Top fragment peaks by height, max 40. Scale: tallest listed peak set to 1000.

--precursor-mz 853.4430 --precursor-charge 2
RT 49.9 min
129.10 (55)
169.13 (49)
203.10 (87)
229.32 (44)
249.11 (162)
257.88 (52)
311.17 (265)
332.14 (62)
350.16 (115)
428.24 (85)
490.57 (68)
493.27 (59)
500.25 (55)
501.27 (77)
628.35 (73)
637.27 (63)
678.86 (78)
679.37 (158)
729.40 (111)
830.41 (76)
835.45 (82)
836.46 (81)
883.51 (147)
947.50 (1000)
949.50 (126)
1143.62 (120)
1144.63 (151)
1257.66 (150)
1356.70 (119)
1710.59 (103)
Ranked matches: {"KPGM[Oxidation]VVTFAPVNVTTE": "99%"}
Chemical formula: C76H124N18O24S
Calculated monoisotopic mass: 1704.8757 Da
Precursor mass error: -2.5 ppm
Explained intensity: 63%
Bonds covered: 8 of 15
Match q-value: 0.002
Measured neutral mass: 1704.871 Da
Residues whose order the peaks leave open: K1-V6, P10-V11, T15-E16
Assigned peaks: y2 at 249.11, y3 at 350.16, y8 at 830.41, b6 at 628.35, b7 at 729.40, b9 at 947.50, b11 at 1143.62, b12 at 1257.66, b13++ at 678.86, y3-H2O at 332.14, b9-CH4SO at 883.51, internal TT at 203.10, internal PVN at 311.17

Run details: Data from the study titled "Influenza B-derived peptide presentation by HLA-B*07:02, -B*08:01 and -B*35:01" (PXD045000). Biological source: Homo sapiens. Sample details: strain: C1R.B*07:02; material: B-lymphoblastoid cells; genotype: transfected with HLA-B*07:02; treatment: uninfected; extract: HLA class I peptides immunopurified with W6/32 antibody; fraction: pool 2. No enzymatic digestion preceded the measurement of these peptides. The experiment used Q Exactive as its mass spectrometer.